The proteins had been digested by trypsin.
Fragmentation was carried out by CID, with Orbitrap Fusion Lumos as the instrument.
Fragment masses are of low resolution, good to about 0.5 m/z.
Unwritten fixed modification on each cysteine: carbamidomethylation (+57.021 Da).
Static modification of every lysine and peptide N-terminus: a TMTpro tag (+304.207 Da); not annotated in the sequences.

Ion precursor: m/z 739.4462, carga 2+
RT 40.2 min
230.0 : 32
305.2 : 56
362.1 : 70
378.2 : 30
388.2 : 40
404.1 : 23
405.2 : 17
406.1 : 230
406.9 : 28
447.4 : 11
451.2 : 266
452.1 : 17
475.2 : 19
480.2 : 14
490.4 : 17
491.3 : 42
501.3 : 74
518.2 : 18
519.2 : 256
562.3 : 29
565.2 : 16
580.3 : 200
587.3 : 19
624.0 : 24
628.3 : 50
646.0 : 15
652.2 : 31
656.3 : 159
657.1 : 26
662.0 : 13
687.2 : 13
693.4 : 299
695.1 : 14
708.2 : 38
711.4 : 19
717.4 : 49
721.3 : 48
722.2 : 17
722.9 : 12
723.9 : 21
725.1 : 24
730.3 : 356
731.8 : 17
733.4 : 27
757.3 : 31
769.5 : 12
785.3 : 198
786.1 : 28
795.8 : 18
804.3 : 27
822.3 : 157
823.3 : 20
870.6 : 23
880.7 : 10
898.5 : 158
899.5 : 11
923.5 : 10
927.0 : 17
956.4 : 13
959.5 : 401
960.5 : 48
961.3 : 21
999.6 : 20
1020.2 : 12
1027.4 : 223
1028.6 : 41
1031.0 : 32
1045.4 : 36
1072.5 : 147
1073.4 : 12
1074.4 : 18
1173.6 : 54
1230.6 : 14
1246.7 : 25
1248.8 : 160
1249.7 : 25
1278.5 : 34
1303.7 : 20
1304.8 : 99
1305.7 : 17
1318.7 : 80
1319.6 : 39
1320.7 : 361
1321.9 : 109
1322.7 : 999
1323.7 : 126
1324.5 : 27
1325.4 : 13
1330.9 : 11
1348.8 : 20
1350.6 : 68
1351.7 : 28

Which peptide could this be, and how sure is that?
TIHELEK (prob. 98%)

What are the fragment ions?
{"451.2": "y_1", "580.3": "y_2", "693.4": "y_3", "822.3": "y_4", "959.5": "y_5", "1072.5": "y_6", "406.1": "b_1", "519.2": "b_2", "656.3": "b_3", "785.3": "b_4", "898.5": "b_5", "1027.4": "b_6", "562.3": "y_2-H2O", "804.3": "y_4-H2O", "501.3": "b_2-H2O", "378.2": "a_1", "491.3": "a_2", "628.3": "a_3", "730.3": "precursor-H2O++", "452.1": "y_1 iso1", "657.1": "b_3 iso1", "786.1": "b_4 iso1", "823.3": "y_4 iso1", "899.5": "b_5 iso1", "960.5": "y_5 iso1", "1073.4": "y_6 iso1"}

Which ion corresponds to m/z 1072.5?
The ion observed at m/z 1072.5 is y_6. It represents the last 6 residues (IHELEK), charge 1+.

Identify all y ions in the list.
y1, y2, y3, y4, y5 and y6.

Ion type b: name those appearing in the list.
b1, b2, b3, b4, b5 and b6.